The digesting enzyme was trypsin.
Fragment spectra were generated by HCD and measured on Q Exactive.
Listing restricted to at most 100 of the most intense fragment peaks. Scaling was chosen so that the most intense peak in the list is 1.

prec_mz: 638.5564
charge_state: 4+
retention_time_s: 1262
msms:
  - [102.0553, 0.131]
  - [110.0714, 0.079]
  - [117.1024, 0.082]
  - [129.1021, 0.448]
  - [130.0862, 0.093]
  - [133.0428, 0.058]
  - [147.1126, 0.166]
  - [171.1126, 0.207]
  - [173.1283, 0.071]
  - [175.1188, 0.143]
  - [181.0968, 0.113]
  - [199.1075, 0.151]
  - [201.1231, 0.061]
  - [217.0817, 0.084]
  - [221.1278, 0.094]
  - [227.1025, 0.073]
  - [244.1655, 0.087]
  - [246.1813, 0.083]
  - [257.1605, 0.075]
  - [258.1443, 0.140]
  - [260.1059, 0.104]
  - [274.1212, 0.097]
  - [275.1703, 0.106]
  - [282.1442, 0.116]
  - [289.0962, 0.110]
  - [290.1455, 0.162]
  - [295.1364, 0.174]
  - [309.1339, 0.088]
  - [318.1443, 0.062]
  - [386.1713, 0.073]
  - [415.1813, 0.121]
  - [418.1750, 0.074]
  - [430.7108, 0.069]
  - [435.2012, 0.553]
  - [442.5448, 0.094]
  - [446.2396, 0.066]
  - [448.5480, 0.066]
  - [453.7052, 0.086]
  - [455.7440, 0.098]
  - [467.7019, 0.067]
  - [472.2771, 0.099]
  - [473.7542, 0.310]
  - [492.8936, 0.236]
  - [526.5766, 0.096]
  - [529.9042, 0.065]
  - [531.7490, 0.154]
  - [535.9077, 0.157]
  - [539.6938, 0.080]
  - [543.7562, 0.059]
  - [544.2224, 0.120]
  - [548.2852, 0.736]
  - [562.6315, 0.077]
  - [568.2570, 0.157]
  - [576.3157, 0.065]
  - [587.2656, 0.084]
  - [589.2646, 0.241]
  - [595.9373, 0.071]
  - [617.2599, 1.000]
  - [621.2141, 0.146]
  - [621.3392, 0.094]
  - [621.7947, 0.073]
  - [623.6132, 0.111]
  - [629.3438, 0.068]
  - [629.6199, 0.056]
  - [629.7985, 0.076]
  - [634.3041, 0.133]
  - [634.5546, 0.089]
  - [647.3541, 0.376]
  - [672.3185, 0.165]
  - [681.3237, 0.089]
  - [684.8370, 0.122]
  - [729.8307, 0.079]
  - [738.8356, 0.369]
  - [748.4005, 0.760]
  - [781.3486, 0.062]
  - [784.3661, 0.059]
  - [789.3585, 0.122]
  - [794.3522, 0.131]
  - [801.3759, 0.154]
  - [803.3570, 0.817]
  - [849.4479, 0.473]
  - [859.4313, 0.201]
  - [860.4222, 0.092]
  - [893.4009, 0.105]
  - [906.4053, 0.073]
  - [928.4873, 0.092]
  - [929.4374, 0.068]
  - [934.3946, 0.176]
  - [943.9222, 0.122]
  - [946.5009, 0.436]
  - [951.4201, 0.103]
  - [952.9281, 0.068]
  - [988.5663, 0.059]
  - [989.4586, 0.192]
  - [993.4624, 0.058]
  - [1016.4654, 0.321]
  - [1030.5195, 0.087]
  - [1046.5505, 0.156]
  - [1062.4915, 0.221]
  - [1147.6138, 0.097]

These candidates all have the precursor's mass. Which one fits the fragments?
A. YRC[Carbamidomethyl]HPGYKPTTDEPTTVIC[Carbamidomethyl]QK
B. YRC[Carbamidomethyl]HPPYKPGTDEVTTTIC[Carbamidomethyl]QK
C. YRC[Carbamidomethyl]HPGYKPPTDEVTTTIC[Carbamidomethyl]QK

A fits best. How many b and y ions match? 23 for A, 7 for B and 12 for C.

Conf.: high
Explained peaks: 147.1126 (y1) | 275.1703 (y2) | 435.2012 (y3) | 548.2852 (y4) | 647.3541 (y5) | 748.4005 (y6) | 849.4479 (y7) | 946.5009 (y8) | 473.7542 (y8^2) | 617.2599 (b4) | 309.1339 (b4^2) | 386.1713 (b6^2) | 934.3946 (b7) | 467.7019 (b7^2) | 1062.4915 (b8) | 531.7490 (b8^2) | 681.3237 (b11^2) | 738.8356 (b12^2) | 492.8936 (b12^3) | 803.3570 (b13^2) | 535.9077 (b13^3) | 568.2570 (b14^3) | 952.9281 (b16^2) | 129.1021 (y1-H2O) | 130.0862 (y1-NH3) | 257.1605 (y2-H2O) | 258.1443 (y2-NH3) | 418.1750 (y3-NH3) | 928.4873 (y8-H2O) | 621.7947 (b10-H2O^2) | 672.3185 (b11-H2O^2) | 729.8307 (b12-H2O^2) | 794.3522 (b13-H2O^2) | 893.4009 (b15-H2O^2) | 943.9222 (b16-H2O^2) | 993.4624 (b17-H2O^2) | 589.2646 (a4) | 906.4053 (a7) | 634.3041 (precursor-NH3^4) | 171.1126 (int(PT-CO)) | 173.1283 (int(TV-CO)) | 181.0968 (int(PT-H2O)) | 199.1075 (int(PT)) | 201.1231 (int(TV)) | 217.0817 (int(TD)) | 227.1025 (int(EP)) | 274.1212 (int(IC[Carbamidomethyl])) | 289.0962 (int(C[Carbamidomethyl]Q)) | 318.1443 (int(PGY)) | 415.1813 (int(PTTD)) | 446.2396 (int(PGYK)) | 544.2224 (int(PTTDE)) | 102.0553 (imm. E) | 110.0714 (imm. H) | 133.0428 (imm. C(cam)) | 634.5546 (precursor-NH3^4 isotope)